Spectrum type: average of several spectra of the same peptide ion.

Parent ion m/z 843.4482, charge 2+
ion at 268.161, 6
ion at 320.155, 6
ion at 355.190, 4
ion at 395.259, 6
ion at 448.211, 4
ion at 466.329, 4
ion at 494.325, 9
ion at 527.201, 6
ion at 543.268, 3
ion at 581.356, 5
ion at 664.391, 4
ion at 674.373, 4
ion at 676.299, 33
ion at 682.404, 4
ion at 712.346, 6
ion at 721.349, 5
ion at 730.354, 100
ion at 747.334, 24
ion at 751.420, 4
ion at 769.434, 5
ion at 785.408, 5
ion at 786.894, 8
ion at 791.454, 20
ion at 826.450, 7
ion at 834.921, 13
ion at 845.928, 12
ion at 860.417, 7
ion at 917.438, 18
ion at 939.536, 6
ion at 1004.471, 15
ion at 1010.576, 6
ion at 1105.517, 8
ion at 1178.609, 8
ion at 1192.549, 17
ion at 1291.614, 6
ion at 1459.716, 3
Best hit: ILPAVSTSGLAPMDASR
ID confidence: 0.99
Other possibilities: nothing close
Calculated monoisotopic mass: 1684.8818 Da
Cleavages seen: 11 of 16
Order not fixed by the main ion series: P3-A4, P12-M13, D14-R17
Marked peaks: 448.21 [y(4)+], 676.30 [y(6)+], 747.33 [y(7)+], 860.42 [y(8)+], 917.44 [y(9)+], 1004.47 [y(10)+], 1105.52 [y(11)+], 1192.55 [y(12)+], 1291.61 [y(13)+], 730.35 [y(15)++], 786.89 [y(16)++], 395.26 [b(4)+], 494.33 [b(5)+], 581.36 [b(6)+], 682.40 [b(7)+], 769.43 [b(8)+], 826.45 [b(9)+], 939.54 [b(10)+], 1010.58 [b(11)+], 721.35 [y(15)-H2O++], 664.39 [b(7)-H2O+], 751.42 [b(8)-H2O+], 466.33 [a(5)+], 834.92 [precursor-NH3++], 268.16 [int PAV], 355.19 [int PAVS], 543.27 [int PAVSTS]

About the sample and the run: Origin (species): Zea mays. Fragmentation by CID.